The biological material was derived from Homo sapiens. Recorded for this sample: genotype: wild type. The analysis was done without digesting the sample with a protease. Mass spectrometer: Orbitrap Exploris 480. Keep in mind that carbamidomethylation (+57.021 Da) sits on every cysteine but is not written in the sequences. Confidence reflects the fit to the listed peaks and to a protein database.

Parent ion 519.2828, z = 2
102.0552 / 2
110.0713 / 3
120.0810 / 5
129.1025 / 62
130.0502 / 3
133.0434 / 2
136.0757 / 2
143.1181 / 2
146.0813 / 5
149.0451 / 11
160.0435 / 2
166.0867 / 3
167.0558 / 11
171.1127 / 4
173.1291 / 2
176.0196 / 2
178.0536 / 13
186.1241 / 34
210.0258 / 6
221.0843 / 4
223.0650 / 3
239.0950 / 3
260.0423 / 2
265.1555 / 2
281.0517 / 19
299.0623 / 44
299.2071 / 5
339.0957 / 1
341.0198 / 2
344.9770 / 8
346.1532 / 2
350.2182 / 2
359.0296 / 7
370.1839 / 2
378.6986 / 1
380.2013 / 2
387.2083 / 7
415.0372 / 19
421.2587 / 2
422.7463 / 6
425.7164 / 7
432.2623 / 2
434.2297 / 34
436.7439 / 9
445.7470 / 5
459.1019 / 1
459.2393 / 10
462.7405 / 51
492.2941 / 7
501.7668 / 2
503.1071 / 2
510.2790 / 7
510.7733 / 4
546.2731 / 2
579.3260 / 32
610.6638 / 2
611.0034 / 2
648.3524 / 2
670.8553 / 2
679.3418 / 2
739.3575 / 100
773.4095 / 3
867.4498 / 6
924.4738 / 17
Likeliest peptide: LGKCSARVF 99%
PTMs: only the fixed ones | Mass error: +2.2 ppm | Bonds covered: 8 of 8 | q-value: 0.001 | Source protein: Retinoic acid receptor responder protein 1 (RARRES1, P49788) | Position in protein: 123-131 | Protein's organism: Homo sapiens | Neutral mass: 1036.551 Da | Residues whose order the peaks leave open: none
Fragment ions: {"F immonium": 120.0810, "C(cam) immonium": 133.0434, "a2": 143.1181, "y1": 166.0867, "b2": 171.1127, "int(GK)": 186.1241, "y2": 265.1555, "b3": 299.2071, "int(GKC)": 346.1532, "y6 2+": 370.1839, "b7-NH3 2+": 378.6986, "b7 2+": 387.2083, "y3": 421.2587, "y7-NH3 2+": 425.7164, "y7 2+": 434.2297, "b8 2+": 436.7439, "b4": 459.2393, "y8 2+": 462.7405, "y4": 492.2941, "prec-H2O 2+": 510.2790, "prec-NH3 2+": 510.7733, "b5": 546.2731, "y5": 579.3260, "y6": 739.3575, "b7": 773.4095, "y7": 867.4498, "y8": 924.4738}